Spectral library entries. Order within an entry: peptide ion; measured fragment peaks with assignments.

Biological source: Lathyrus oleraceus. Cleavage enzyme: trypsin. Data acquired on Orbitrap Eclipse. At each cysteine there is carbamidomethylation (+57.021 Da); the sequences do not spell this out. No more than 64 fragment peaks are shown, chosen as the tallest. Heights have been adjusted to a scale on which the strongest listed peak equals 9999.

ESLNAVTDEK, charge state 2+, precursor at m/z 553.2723
84.044 [395] = immonium E-18
84.081 [223] = immonium K-17
86.096 [2014] = immonium L/I
102.055 [351] = a1
104.070 [1517]
122.081 [9999]
126.055 [239]
129.102 [426] = y1-18
130.086 [314] = y1-17
147.113 [557] = y1
158.092 [222] = int(NA-28)
171.076 [714]
173.128 [562] = int(SL-28)
175.119 [357]
181.061 [316]
183.113 [223] = int(SL-18)
185.165 [210]
186.087 [182] = int(NA)
189.087 [587] = a2
199.071 [917] = b2-18
201.123 [256] = int(SL)
217.082 [710] = b2
228.134 [623] = int(LN)
240.134 [407]
258.145 [976] = y2-18
266.150 [359]
276.156 [1546] = y2
285.156 [261] = int(NAV)
294.145 [183]
299.171 [166] = int(LNA)
312.156 [511] = b3-18
346.124 [198] = int(TDE)
353.219 [567]
373.172 [169] = y3-18
381.177 [741]
386.204 [186] = int(SLNA)
391.183 [904] = y3
398.204 [190]
409.169 [176]
426.199 [901] = b4-18
427.183 [260] = b4-17
447.205 [164]
474.220 [371] = y4-18
481.201 [328]
492.231 [3933] = y4
497.236 [1752] = b5-18
551.283 [745]
591.300 [2629] = y5
662.336 [2790] = y6
720.388 [397]
759.352 [978] = y7-17
776.378 [3269] = y7
787.346 [325]
833.472 [778]
859.451 [1305]
888.477 [634]
889.462 [1052] = y8
893.406 [216]
924.480 [192]
940.485 [168]
941.503 [4091]
967.484 [1256]
976.496 [307] = y9
984.509 [5947]
Estimated confidence: 0.99

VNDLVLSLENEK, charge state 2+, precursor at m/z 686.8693
120.080 [1544]
129.102 [1428] = y1-18
130.086 [375] = y1-17
136.075 [1058]
147.112 [875] = y1
157.133 [388]
159.112 [545]
169.097 [649]
173.128 [414] = int(LS-28)
175.119 [768]
185.164 [468] = int(LV-28)
186.123 [370] = a2
187.107 [327]
191.118 [391]
197.091 [810] = b2-17
201.122 [1186] = int(LS)
213.159 [421] = int(LV)
214.118 [1492] = b2
215.101 [683]
229.119 [636] = int(DL)
230.077 [830] = int(ND)
243.134 [336] = int(LE)
244.092 [368] = int(EN)
300.155 [373]
312.119 [556] = b3-17
328.188 [1349] = int(DLV)
329.145 [6035] = b3
343.161 [1636] = int(NDL)
355.161 [419]
373.171 [661] = y3-17
390.197 [1658] = y3
397.208 [1854]
414.234 [1020] = a4
425.204 [855] = b4-17
442.229 [2895] = b4
501.229 [531] = y4-18
513.300 [423] = a5
519.242 [1385] = y4
533.285 [537]
541.301 [835] = b5
555.319 [343]
573.258 [392]
632.323 [1462] = y5
633.387 [326]
702.338 [391]
719.220 [363]
719.356 [5302] = y6
746.342 [330]
762.348 [343]
788.368 [2095]
814.428 [385] = y7-18
815.412 [340] = y7-17
832.440 [9999] = y7
887.440 [1268]
913.492 [345] = y8-18
923.941 [653]
931.508 [5278] = y8
974.469 [4680]
1031.539 [384]
1044.596 [1406] = y9
1045.507 [3474]
1158.589 [660]
1159.619 [2218] = y10
1273.647 [696]
Estimated confidence: 0.99

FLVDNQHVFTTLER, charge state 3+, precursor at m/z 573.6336
110.071 [665] = immonium H
120.080 [9999] = immonium F
129.102 [723]
130.086 [263]
136.075 [1317]
147.112 [297]
158.092 [457] = y1-17
159.092 [335]
175.119 [1734] = y1
185.164 [490]
191.118 [756]
209.139 [359] = int(HV-28)
215.139 [260] = int(TL)
219.149 [264]
233.165 [7304] = a2
235.108 [313]
237.134 [283] = int(HV)
243.109 [264] = int(NQ)
244.107 [371]
261.160 [1910] = b2
288.203 [655]
304.162 [360] = y2
329.145 [265] = int(VDN)
345.156 [306]
346.173 [516]
417.244 [387] = y3
444.222 [302]
450.173 [262]
457.204 [434] = int(VDNQ)
495.195 [690] = int(DNQH)
501.773 [1535] = y8^2
518.291 [722] = y4
549.247 [381]
556.794 [523] = y9-18^2
557.290 [742] = y9-17^2
566.268 [1090]
577.238 [295]
594.262 [1583]
613.366 [570]
614.310 [389] = y10-17^2
619.340 [1650] = y5
622.823 [1722] = y10^2
663.319 [307]
671.824 [756] = y11-17^2
680.336 [3720] = y11^2
682.335 [330]
685.820 [571]
693.332 [1113]
707.351 [345]
720.863 [583] = y12-18^2
721.358 [1248] = y12-17^2
729.870 [7992] = y12^2
766.408 [6728] = y6
770.388 [280]
776.387 [379]
778.427 [317]
785.387 [260]
786.411 [1734] = y13^2
840.396 [278]
865.475 [5195] = y7
875.458 [642]
912.489 [382]
1002.535 [4336] = y8
1130.589 [411] = y9
Estimated confidence: 0.99

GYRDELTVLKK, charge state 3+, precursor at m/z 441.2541
101.071 [781]
120.081 [925]
127.086 [1062]
129.102 [8212] = y1-18
130.086 [1405] = y1-17
131.081 [511]
136.075 [2411] = immonium Y
147.113 [2199] = y1
173.128 [4785] = int(TV-28)
175.119 [724]
193.097 [1205] = a2
197.129 [547]
199.180 [878]
201.123 [1504] = int(TV)
242.186 [2907] = int(LK)
257.197 [976] = y2-18
260.197 [637]
275.208 [3015] = y2
280.645 [788]
283.140 [559]
294.708 [751] = y5^2
297.138 [615]
329.193 [515]
331.168 [497]
344.675 [1226]
345.167 [859]
353.680 [5473]
373.222 [504]
382.743 [701]
388.229 [638]
388.292 [4199] = y3
418.203 [904] = b7^2
421.748 [1649]
427.747 [1095]
435.249 [660] = p-18^3
436.753 [2499]
444.732 [969]
478.289 [585]
487.360 [3166] = y4
492.220 [2383] = b4
493.294 [640]
518.293 [767]
533.808 [710]
551.332 [586] = y9^2
588.408 [4362] = y5
593.267 [3427] = a5
609.326 [670]
610.327 [1578]
621.262 [9999] = b5
654.319 [1063]
655.323 [2231]
677.292 [590]
681.351 [2423]
706.351 [1305] = a6
723.413 [948]
734.345 [3689] = b6
762.460 [735]
768.398 [528]
775.445 [576]
791.374 [876]
807.401 [502] = a7
817.384 [1662] = b7-18
835.392 [1655] = b7
934.464 [554] = b8
Estimated confidence: 0.99

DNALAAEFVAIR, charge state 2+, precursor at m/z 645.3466
120.081 [472] = immonium F
129.102 [209]
136.075 [732]
157.097 [462]
157.133 [399] = int(AL-28)
175.119 [1114] = y1
183.113 [402]
183.149 [326]
185.056 [389]
185.129 [274] = int(AL)
195.040 [229]
201.123 [1284]
202.082 [483] = a2
211.107 [207]
211.144 [227]
212.067 [845] = b2-18
213.051 [494] = b2-17
213.087 [198]
229.118 [492]
230.077 [4709] = b2
256.093 [287]
256.166 [187] = int(ALA)
271.176 [247] = y2-17
272.124 [546] = int(AAE)
273.119 [413] = a3
283.104 [389] = b3-18
284.088 [260] = b3-17
288.203 [482] = y2
301.115 [5078] = b3
342.214 [192] = y3-17
351.166 [213]
359.242 [622] = y3
369.178 [798]
372.153 [235]
397.172 [293] = b4-17
414.200 [680] = b4
440.215 [424]
458.310 [482] = y4
468.211 [260] = b5-17
485.237 [329] = b5
511.254 [246]
518.262 [215]
530.306 [397]
572.353 [972]
597.845 [432]
601.838 [423]
605.378 [1875] = y5
677.374 [1016]
734.421 [2173] = y6
784.430 [457]
790.457 [816]
805.458 [6059] = y7
871.465 [491]
876.495 [9999] = y8
905.486 [458]
962.507 [1949]
984.547 [398]
989.578 [3452] = y9
1002.532 [301]
1060.615 [1013] = y10
1061.575 [1111]
1104.607 [304]
1105.617 [885]
1194.684 [320]
Estimated confidence: 0.99

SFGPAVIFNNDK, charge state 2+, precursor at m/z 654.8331
120.081 [1382] = immonium F
127.086 [1243] = int(GP-28)
129.102 [679] = y1-18
130.086 [239] = y1-17
136.075 [581]
141.102 [747] = int(PA-28)
143.118 [222]
147.113 [380] = y1
155.081 [1019] = int(GP)
162.091 [266]
169.097 [1329] = int(PA)
175.119 [286]
183.149 [234]
198.124 [279]
207.113 [7353] = a2
226.119 [2234] = int(GPA)
232.141 [361]
235.108 [1114] = b2
242.186 [323]
244.166 [253]
262.141 [348] = y2
268.166 [1017] = int(PAV)
280.166 [316]
292.129 [802] = b3
297.193 [2246]
325.188 [1372] = int(GPAV)
330.144 [255]
339.203 [285]
354.147 [336]
359.157 [343] = y3-17
373.188 [279] = int(FGPA)
376.182 [769] = y3
381.251 [245] = int(PAVI)
410.277 [610]
425.184 [447]
438.271 [425]
442.209 [618] = b5-18
460.220 [481] = b5
472.253 [246]
473.205 [688]
490.227 [2212] = y4
491.191 [421] = int(FNND)
509.272 [2663] = y9^2
531.293 [364] = a6
537.782 [429] = y10^2
539.148 [250]
541.277 [503] = b6-18
559.292 [402] = b6
604.274 [394]
613.294 [363]
620.268 [771] = y5-17
637.295 [6352] = y5
645.828 [297] = p-18^2
677.299 [249]
733.353 [694] = y6-17
745.383 [250]
750.378 [9999] = y6
832.425 [334] = y7-17
849.446 [4440] = y7
920.483 [3115] = y8
928.455 [315]
1017.534 [1957] = y9
1057.529 [349] = y10-17
1074.557 [4287] = y10
Estimated confidence: 0.99